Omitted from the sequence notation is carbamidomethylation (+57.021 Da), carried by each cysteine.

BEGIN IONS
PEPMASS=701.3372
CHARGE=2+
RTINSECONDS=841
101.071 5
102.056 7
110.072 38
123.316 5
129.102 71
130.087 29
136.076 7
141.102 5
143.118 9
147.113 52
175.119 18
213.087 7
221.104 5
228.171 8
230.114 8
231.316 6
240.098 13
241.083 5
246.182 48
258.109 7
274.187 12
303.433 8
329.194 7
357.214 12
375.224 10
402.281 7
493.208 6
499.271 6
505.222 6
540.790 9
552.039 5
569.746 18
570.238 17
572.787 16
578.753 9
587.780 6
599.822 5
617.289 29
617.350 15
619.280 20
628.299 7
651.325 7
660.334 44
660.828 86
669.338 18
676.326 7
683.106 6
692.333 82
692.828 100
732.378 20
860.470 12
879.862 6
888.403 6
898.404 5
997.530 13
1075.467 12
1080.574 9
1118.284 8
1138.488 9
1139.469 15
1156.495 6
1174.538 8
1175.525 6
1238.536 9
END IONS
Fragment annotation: y1 at 147.113; y2 at 246.182; y3 at 375.224; y5 at 617.350; y6 at 732.378; y7 at 860.470; y8 at 997.530; y8^2 at 499.271; y9^2 at 572.787; b2 at 258.109; b7 at 898.404; b9 at 1156.495; b9^2 at 578.753; y1-H2O at 129.102; y1-NH3 at 130.087; y2-H2O at 228.171; y3-H2O at 357.214; y9-CH4SO at 1080.574; y9-CH4SO^2 at 540.790; y10-H2O^2 at 628.299; b2-H2O at 240.098; b2-NH3 at 241.083; b8-H2O^2 at 505.222; b9-H2O at 1138.488; b9-NH3 at 1139.469; b9-H2O^2 at 569.746; b9-NH3^2 at 570.238; b10-NH3 at 1238.536; b10-H2O^2 at 619.280; a1 at 101.071; a2 at 230.114; precursor-CH4SO^2 at 669.338; precursor-H2O^2 at 692.333; precursor-NH3^2 at 692.828; immonium E at 102.056; immonium H at 110.072
Putative peptide: QEM[Oxidation]HKDLEEVK 99%
Formula: C58H96N16O22S
Share of listed intensity explained: 68%
Backbone bonds with an ion: 9 of 10
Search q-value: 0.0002
Source protein: Apolipoprotein A-I (APOA1, P15497)
Protein's organism: Bos taurus
Precursor neutral mass: 1400.660 Da

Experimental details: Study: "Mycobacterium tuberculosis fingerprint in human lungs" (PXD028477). The study covers Homo sapiens and Mycobacterium tuberculosis H37Rv. The sample: material: exhaled breath condensate; extract: total protein, trypsin digest. Proteolytic enzyme: trypsin. Data were collected on Q Exactive HF-X.